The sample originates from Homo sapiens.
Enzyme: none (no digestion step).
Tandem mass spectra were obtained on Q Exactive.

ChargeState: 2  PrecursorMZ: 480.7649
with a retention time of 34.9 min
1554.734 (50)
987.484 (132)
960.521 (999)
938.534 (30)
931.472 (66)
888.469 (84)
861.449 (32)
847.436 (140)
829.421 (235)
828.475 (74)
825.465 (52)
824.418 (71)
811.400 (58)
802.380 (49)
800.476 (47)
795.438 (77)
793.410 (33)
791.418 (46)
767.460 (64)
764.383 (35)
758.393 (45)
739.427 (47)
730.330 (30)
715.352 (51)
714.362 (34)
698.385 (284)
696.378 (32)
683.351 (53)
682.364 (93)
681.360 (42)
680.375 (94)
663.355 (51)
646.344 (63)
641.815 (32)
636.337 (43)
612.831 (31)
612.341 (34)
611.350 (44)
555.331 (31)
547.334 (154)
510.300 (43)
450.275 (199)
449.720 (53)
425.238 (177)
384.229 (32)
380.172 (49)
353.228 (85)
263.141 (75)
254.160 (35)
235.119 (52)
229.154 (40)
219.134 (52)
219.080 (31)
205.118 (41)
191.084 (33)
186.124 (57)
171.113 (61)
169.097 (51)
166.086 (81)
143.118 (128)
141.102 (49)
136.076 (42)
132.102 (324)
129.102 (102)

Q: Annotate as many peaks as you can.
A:
ion	m/z
y1	132.102
a2	141.102
b2	169.097
y2	263.141
b5	510.300
b6	611.350
b7-H2O	680.375
b7-NH3	681.360
b7	698.385
b8	829.421
p	960.521

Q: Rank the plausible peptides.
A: APKNVTSMI 0.99

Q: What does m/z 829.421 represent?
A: The peak at m/z 829.421 comes from b8, that is, the first 8 residues (APKNVTSM), charge 1+.

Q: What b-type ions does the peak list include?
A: b2, b5, b6, b7 and b8.